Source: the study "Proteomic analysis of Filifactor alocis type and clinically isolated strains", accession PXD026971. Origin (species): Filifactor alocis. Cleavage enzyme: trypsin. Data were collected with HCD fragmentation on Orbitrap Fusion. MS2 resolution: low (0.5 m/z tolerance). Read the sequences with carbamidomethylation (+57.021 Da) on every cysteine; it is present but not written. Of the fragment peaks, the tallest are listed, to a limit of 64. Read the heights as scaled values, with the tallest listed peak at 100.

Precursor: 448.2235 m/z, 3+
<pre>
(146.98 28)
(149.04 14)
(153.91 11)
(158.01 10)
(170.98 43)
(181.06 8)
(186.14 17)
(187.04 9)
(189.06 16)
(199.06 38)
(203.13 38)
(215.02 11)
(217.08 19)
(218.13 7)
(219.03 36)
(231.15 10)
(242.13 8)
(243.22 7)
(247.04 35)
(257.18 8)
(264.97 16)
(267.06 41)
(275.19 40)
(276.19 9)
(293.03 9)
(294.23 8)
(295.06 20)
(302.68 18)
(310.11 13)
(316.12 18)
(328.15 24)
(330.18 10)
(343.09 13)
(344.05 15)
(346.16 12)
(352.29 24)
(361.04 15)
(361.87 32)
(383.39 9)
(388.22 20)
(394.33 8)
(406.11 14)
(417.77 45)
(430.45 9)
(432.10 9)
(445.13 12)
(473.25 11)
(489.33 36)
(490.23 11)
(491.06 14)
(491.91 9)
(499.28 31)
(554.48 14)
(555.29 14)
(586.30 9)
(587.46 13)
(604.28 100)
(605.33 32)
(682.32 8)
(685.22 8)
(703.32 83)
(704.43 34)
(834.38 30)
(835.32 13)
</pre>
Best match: ESEYMVDTIKK (confidence 99%)
Modifications: none
Molecular formula: C58H95N13O21S
Theoretical neutral mass: 1341.6486 Da
Error: +0.0 ppm
Share of listed intensity explained: 47%
Bond coverage: 9 of 10
Protein: Amidinotransferase (HMPREF0389_01354, D6GTB6)
Protein positions: 89-99
Protein's organism: Filifactor alocis
Order taken from the database: E1-S2
Fragment annotation: 146.98 is y1, 189.06 is a2, 217.08 is b2, 275.19 is y2, 302.68 is y5^2, 346.16 is b3, 352.29 is y6^2, 388.22 is y3, 417.77 is y7^2, 489.33 is y4, 490.23 is y4 isotope, 491.06 is b4-H2O, 499.28 is y8^2, 604.28 is y5, 605.33 is y5 isotope, 685.22 is y6-H2O, 703.32 is y6, 704.43 is y6 isotope, 834.38 is y7, 835.32 is y7 isotope